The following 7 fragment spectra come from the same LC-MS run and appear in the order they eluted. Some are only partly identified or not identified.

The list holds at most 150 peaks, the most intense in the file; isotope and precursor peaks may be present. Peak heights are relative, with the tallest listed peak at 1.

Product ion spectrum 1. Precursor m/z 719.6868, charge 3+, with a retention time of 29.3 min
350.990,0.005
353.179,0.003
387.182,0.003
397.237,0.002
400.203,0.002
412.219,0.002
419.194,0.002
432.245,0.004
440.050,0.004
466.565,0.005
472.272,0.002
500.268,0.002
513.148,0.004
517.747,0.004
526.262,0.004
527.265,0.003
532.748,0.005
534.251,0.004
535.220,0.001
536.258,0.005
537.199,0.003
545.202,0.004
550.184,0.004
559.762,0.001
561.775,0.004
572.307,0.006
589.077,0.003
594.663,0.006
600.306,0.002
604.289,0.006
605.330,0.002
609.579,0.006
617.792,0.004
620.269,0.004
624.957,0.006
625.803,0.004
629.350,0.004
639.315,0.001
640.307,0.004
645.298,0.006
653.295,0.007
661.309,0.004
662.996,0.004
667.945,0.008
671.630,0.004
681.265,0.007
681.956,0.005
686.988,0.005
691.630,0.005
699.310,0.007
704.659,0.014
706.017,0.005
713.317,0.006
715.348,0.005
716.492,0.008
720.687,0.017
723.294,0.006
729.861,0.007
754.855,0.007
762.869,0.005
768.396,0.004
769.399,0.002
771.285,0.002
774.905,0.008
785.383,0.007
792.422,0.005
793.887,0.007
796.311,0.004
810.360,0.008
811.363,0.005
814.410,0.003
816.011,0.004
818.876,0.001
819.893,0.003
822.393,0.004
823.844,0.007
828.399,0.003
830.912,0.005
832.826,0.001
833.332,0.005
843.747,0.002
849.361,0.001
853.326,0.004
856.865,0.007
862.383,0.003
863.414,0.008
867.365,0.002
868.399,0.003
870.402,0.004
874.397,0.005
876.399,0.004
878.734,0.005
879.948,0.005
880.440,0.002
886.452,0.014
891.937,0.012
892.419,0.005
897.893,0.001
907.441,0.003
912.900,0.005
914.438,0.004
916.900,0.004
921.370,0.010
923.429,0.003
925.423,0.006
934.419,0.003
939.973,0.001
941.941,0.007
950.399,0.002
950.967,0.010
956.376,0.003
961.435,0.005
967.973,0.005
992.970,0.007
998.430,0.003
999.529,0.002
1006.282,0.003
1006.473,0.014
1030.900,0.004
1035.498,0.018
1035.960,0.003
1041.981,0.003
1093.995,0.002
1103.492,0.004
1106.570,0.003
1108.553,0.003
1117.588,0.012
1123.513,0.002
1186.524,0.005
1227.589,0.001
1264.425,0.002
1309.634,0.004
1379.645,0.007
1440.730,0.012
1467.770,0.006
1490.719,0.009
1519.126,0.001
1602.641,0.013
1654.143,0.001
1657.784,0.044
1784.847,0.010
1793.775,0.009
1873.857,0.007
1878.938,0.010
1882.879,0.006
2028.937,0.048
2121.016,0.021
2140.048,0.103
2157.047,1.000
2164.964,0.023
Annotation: 907.441 is y7; 1035.498 is y8 +Q; 729.861 is y12++; 793.887 is y13++ +Q; 1657.784 is y14 +A; 2028.937 is y17 +EEL; 387.182 is b3 +KEE; 500.268 is b4 +L; 526.262 is b9++; 561.775 is b10++ +A; 625.803 is b11++ +Q; 1379.645 is b12 +E; 818.876 is b14++ +QE; 892.419 is b15++ +F; 1882.879 is b16 +V; 941.941 is b16++; 785.383 is y13-NH3++; 1006.473 is y17-NH3++; 768.396 is b7-H2O; 517.747 is b9-NH3++; 810.360 is b14-NH3++; 2157.047 is p; 769.399 is b7-H2O isotope
Proposed sequence: KEELAQSQHAQEQEFVQK
Match confidence: low

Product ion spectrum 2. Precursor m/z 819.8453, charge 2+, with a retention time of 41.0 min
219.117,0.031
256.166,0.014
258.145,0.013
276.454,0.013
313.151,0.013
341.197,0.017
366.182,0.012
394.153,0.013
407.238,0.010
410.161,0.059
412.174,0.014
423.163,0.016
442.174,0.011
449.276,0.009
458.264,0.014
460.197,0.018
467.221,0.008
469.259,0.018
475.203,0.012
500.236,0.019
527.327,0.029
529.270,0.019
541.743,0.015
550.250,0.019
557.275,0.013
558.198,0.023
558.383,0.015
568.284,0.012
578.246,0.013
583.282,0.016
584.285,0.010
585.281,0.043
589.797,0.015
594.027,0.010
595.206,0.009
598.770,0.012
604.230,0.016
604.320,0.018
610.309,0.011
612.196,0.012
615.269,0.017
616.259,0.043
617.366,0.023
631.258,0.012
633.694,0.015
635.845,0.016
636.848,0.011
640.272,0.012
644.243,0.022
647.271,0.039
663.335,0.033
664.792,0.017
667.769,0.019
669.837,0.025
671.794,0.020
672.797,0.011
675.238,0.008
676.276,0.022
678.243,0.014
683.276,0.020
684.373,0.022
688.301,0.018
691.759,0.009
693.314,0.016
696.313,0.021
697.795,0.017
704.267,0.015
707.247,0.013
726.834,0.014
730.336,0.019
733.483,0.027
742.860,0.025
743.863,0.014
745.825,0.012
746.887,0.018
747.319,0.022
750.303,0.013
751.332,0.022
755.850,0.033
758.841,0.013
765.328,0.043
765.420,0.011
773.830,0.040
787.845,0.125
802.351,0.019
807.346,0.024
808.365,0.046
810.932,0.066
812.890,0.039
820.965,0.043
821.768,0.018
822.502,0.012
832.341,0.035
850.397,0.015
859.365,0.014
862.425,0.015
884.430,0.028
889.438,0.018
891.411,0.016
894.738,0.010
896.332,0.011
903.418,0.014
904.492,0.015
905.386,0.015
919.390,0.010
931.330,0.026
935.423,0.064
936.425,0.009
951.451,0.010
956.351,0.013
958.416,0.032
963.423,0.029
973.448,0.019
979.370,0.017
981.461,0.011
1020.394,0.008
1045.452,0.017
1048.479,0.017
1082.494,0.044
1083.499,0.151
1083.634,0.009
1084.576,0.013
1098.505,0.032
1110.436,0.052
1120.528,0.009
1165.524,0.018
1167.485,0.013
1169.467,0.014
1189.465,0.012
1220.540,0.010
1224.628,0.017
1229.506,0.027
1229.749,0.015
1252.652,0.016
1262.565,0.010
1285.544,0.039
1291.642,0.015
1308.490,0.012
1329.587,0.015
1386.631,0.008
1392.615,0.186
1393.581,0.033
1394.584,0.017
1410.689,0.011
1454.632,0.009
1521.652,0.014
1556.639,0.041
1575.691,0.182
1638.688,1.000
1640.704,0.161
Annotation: 341.197 is y3 +HGK; 529.270 is y5 +ST; 935.423 is y8 +QYD; 1082.494 is y9 +F; 541.743 is y9++; 1229.506 is y10 +M[Oxidation]; 615.269 is y10++; 1392.615 is y11 +Y; 704.267 is b5; 832.341 is b6 +Q; 1110.436 is b8 +YD; 1165.524 is y10-CH4SO; 688.301 is y11-NH3++; 219.117 is a2; 1638.688 is p; 936.425 is y8 isotope
Proposed sequence: M[Oxidation]VYM[Oxidation]FQYDSTHGK
Match confidence: high
Formula: C72H103N17O23S2
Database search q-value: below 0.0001
Protein's organism: Homo sapiens

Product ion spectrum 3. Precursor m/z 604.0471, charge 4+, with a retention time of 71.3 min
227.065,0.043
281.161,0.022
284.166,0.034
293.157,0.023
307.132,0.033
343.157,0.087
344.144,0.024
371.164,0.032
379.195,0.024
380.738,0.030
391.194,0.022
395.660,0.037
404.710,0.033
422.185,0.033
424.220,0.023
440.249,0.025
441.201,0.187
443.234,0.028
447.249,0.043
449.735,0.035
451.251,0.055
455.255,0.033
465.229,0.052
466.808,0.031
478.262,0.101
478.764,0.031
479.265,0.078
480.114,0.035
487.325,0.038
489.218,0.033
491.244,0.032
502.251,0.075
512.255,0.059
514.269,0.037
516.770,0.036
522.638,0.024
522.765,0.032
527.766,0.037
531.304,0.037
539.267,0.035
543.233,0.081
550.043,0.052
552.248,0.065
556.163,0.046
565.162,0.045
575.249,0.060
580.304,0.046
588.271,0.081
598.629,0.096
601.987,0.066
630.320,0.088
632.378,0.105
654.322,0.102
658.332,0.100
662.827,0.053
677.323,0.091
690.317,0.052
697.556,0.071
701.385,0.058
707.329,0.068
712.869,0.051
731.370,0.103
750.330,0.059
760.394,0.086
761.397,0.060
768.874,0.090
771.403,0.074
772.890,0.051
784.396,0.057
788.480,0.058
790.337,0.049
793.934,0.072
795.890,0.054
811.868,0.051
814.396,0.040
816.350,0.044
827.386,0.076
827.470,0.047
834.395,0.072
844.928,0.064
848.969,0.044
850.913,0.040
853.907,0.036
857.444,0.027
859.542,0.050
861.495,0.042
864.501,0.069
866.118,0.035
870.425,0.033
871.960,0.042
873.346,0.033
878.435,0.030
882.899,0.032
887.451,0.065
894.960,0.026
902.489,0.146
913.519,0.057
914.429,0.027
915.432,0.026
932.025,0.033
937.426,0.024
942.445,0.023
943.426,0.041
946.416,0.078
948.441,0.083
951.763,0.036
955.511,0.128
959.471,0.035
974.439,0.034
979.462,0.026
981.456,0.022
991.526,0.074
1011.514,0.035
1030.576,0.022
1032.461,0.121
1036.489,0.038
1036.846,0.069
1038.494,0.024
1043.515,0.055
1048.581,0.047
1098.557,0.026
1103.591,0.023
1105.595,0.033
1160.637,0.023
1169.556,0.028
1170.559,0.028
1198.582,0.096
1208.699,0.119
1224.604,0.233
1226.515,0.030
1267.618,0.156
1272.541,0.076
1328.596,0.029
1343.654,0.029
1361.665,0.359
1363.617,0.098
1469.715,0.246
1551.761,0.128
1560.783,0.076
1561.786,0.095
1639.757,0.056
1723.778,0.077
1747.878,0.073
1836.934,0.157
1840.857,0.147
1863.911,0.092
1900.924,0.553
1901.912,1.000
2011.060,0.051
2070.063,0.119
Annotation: 391.194 is y3 +M[Oxidation]PK; 632.378 is y5 +LK; 955.511 is y7 +WH; 478.262 is y7++; 1224.604 is y10 +GPD; 1361.665 is y11 +H; 844.928 is y14++ +VEV; 1900.924 is y16 +PD; 1043.515 is y18++ +NA; 1343.654 is b13; 1103.591 is y9-CH4SO; 1836.934 is y16-CH4SO; 942.445 is y16-NH3++; 1011.514 is y18-CH4SO++; 424.220 is b4-H2O; 707.329 is b7-H2O; 882.899 is b16-NH3++; 478.764 is y7++ isotope; 1901.912 is y16 isotope
Proposed sequence: VDINAPDVEVHGPDWHLKM[Oxidation]PK
Match confidence: high
Formula: C108H165N29O32S
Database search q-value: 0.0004
Protein's organism: Homo sapiens

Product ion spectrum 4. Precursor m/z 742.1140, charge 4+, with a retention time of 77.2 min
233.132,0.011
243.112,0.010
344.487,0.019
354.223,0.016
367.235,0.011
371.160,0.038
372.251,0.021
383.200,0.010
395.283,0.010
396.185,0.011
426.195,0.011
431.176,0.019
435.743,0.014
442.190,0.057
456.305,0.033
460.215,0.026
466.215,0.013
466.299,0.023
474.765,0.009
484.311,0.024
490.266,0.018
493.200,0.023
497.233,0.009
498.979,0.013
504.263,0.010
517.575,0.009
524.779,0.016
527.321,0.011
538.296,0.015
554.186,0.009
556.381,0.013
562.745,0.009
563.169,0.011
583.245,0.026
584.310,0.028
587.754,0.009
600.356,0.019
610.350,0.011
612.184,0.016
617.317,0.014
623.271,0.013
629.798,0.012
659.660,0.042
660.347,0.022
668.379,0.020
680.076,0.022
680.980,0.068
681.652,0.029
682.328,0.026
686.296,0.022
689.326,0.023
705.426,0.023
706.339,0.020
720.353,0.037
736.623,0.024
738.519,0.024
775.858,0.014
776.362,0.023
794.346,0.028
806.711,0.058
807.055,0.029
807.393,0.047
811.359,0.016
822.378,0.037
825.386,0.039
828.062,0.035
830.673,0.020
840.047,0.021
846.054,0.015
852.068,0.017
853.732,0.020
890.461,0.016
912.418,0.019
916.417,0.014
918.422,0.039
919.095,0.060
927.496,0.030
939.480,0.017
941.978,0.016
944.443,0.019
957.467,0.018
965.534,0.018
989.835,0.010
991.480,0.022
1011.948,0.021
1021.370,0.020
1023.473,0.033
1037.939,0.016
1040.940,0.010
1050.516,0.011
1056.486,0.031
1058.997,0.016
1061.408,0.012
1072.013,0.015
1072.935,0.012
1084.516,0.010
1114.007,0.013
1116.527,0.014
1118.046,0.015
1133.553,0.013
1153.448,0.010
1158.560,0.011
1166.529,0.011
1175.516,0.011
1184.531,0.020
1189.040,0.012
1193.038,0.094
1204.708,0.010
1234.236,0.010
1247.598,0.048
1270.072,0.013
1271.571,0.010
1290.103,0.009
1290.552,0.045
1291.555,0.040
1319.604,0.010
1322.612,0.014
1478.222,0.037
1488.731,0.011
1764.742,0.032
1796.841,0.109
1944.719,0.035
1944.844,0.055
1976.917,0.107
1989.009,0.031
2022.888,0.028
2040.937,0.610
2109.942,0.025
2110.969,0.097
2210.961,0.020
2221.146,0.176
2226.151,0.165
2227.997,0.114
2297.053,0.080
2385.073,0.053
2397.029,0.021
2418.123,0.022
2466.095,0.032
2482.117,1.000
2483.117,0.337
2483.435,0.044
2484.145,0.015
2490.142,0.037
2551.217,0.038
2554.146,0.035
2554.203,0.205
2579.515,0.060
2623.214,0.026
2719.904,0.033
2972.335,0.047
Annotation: 1133.553 is y9; 1247.598 is y10 +N; 775.858 is y13++ +M[Oxidation]GV; 517.575 is y13+++; 825.386 is y14++ +V; 1796.841 is y15 +F; 2040.937 is y17 +PM[Oxidation]; 680.980 is y17+++; 1056.486 is y18++ +A; 1114.007 is y19++ +D; 2385.073 is y21 +SA; 1193.038 is y21++; 2482.117 is y22 +P; 828.062 is y22+++; 918.422 is y25+++ +ISA; 484.311 is b5; 1116.527 is y9-NH3; 2022.888 is y17-H2O; 1011.948 is y17-H2O++; 1184.531 is y21-NH3++; 2418.123 is y22-CH4SO; 2623.214 is y24-NH3; 466.299 is b5-H2O; 442.190 is internal PSADA; 776.362 is y13++ isotope; 2483.117 is y22 isotope
Proposed sequence: VIISAPSADAPM[Oxidation]FVM[Oxidation]GVNHEKYDNSLK
Match confidence: high
Formula: C130H205N33O42S2
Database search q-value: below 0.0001
Protein's organism: Homo sapiens

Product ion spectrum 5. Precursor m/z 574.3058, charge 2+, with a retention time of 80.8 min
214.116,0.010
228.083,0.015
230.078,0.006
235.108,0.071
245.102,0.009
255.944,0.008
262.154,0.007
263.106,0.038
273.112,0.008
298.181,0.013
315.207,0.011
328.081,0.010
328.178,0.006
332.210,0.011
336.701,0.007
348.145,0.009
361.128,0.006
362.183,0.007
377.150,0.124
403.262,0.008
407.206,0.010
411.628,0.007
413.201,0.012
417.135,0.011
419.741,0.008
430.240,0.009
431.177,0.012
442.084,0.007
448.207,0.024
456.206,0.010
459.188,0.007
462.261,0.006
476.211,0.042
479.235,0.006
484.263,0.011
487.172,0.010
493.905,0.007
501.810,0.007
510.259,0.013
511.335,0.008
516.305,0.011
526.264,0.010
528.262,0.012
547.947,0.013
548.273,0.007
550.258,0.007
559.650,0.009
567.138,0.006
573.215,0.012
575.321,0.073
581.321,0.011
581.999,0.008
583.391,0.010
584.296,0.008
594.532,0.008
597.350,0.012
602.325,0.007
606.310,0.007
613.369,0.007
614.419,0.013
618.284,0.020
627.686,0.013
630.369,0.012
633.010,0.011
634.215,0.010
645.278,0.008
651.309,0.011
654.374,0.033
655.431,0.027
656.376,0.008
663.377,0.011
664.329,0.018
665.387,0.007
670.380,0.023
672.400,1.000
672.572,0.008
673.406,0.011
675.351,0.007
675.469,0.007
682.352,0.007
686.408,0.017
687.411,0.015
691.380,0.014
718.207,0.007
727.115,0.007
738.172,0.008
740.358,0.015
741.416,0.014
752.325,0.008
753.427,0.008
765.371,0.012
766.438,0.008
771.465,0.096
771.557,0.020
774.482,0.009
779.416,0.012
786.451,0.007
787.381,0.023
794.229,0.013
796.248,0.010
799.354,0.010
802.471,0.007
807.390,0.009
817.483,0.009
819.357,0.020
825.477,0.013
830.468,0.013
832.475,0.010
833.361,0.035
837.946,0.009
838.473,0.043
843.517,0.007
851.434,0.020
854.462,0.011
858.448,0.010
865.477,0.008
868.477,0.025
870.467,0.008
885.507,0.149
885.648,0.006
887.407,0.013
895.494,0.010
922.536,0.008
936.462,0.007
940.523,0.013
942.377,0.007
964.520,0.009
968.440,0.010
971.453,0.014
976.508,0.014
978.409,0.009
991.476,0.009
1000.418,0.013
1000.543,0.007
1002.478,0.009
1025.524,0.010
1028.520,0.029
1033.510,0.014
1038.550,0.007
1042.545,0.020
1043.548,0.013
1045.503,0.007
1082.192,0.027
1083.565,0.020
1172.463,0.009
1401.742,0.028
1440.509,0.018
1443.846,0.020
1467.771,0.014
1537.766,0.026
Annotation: 262.154 is y2 +SR; 462.261 is y4 +SI; 672.400 is y6 +PL; 336.701 is y6++; 771.465 is y7 +V; 885.507 is y8 +N; 263.106 is b2 +DF; 377.150 is b3 +N; 476.211 is b4 +V; 868.477 is y8-NH3; 459.188 is b4-NH3; 235.108 is a2; 214.116 is internal NV; 673.406 is y6 isotope
Proposed sequence: DFNVPLSISR
Match confidence: high
Formula: C51H82N14O16
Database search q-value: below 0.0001
Protein's organism: Homo sapiens

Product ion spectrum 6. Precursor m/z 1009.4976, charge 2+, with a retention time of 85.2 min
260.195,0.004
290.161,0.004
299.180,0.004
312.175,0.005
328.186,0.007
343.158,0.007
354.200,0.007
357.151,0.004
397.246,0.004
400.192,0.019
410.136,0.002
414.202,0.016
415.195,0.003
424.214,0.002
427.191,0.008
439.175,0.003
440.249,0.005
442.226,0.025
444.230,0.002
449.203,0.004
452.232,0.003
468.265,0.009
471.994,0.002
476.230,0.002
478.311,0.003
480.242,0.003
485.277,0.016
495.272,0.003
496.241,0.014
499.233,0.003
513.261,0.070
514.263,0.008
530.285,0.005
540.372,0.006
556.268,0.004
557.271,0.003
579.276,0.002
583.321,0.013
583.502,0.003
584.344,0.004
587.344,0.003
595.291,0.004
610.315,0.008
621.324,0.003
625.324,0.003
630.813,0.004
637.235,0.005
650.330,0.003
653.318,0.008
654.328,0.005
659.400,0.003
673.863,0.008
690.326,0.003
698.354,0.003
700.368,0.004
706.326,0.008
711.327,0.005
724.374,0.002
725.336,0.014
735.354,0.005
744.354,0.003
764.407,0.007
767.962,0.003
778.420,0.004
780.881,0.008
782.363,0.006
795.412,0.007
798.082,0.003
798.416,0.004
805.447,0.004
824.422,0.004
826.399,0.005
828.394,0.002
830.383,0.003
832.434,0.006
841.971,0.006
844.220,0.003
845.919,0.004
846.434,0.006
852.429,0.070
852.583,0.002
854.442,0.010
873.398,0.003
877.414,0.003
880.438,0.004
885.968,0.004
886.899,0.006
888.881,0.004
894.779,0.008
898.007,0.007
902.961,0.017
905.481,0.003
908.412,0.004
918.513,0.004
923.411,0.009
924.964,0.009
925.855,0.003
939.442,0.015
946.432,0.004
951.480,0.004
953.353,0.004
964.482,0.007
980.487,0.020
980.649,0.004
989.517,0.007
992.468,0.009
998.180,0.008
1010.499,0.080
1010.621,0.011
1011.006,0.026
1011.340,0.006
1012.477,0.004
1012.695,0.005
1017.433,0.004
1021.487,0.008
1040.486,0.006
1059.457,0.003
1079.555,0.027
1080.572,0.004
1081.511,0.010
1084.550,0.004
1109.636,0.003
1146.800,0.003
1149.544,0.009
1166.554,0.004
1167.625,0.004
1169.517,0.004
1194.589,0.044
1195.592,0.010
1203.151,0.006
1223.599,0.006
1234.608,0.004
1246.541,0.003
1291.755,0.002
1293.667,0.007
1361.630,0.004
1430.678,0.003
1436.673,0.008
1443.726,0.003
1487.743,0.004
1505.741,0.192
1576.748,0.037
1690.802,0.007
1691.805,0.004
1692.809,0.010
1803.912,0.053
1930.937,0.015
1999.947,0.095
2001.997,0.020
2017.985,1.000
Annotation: 260.195 is y2 +LK; 397.246 is y3 +H; 583.321 is y4 +W; 698.354 is y5 +D; 795.412 is y6 +P; 852.429 is y7 +G; 980.487 is y8 +Q; 1079.555 is y9 +V; 1194.589 is y10 +D; 1293.667 is y11 +V; 1505.741 is y13 +PD; 1576.748 is y14 +A; 1690.802 is y15 +N; 845.919 is y15++; 1803.912 is y16 +I; 328.186 is b3 +VDI; 442.226 is b4 +N; 513.261 is b5 +A; 610.315 is b6 +P; 725.336 is b7 +D; 824.422 is b8 +V; 939.442 is b9 +D; 1166.554 is b11 +VQ; 1223.599 is b12 +G; 1487.743 is y13-H2O; 744.354 is y13-H2O++; 424.214 is b4-H2O; 496.241 is b5-NH3; 1021.487 is b10-NH3; 1149.544 is b11-NH3; 1195.592 is a12; 2017.985 is p; 343.158 is internal DIN; 514.263 is b5 isotope; 1691.805 is y15 isotope
Proposed sequence: VDINAPDVDVQGPDWHLK
Match confidence: high
Formula: C90H136N24O29
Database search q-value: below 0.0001
Protein's organism: Homo sapiens

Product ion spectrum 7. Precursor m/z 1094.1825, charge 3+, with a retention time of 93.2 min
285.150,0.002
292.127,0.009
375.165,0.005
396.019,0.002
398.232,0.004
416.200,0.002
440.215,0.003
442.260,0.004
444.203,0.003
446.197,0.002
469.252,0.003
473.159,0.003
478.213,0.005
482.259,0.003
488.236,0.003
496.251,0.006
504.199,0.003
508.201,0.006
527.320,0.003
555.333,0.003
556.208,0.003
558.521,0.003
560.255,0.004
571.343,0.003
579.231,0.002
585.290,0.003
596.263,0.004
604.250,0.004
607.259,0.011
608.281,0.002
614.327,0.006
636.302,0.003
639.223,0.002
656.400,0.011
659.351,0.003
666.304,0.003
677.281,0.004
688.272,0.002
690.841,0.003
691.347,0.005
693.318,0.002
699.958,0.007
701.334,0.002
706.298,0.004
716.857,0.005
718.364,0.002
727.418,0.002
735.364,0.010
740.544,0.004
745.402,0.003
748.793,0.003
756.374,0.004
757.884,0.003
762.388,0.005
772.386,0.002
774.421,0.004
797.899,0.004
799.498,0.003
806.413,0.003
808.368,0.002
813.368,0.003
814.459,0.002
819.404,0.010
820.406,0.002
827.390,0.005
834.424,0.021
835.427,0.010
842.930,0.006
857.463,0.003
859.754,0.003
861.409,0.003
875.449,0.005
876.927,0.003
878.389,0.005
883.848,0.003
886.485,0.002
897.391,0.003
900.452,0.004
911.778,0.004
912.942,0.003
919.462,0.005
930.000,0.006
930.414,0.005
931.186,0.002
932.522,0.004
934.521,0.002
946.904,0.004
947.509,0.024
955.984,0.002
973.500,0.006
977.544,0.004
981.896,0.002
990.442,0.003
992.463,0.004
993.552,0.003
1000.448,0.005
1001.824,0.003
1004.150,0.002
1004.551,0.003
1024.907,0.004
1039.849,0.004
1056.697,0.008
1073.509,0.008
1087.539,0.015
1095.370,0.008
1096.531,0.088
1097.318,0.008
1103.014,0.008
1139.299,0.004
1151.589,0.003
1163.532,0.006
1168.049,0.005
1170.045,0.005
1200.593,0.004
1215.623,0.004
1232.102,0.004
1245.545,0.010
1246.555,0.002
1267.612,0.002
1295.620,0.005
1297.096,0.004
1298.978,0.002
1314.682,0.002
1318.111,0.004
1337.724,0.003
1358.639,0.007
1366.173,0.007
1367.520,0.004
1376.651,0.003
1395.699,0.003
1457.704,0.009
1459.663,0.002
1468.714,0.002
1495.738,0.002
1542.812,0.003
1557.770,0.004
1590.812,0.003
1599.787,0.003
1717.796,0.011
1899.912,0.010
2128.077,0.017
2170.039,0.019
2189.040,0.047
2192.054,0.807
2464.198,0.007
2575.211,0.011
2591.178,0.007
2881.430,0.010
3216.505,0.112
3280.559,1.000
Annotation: 691.347 is y6; 496.251 is y9++ +GKD; 1267.612 is y11 +FE; 690.841 is y12++ +L; 1495.738 is y13 +D; 797.899 is y14++ +V; 2575.211 is y22; 1366.173 is y24++ +GV; 706.298 is b7; 819.404 is b8 +I; 1295.620 is b23++; 973.500 is y9-H2O; 3280.559 is p; 820.406 is b8 isotope
Proposed sequence: AAEDYGVIKTDM[Oxidation]FQTVDLFEGKDM[Oxidation]AAVQR
Match confidence: low

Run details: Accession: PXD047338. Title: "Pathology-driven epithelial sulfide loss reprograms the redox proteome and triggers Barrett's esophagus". Sample source (organism): Homo sapiens. The study examines protein persulfidation and total proteome changes in esophageal epithelium across healthy squamous, reflux-exposed (GERD) and metaplastic (Barrett's esophagus) tissue from patients. Experimental models altering hydrogen sulfide levels are also used. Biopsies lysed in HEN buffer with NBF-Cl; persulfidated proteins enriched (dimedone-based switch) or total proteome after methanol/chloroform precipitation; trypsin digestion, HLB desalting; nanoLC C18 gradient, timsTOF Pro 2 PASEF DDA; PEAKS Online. Sample conditions: material: esophageal biopsy. Digestion of the proteins employed trypsin. Source instrument: timsTOF Pro 2.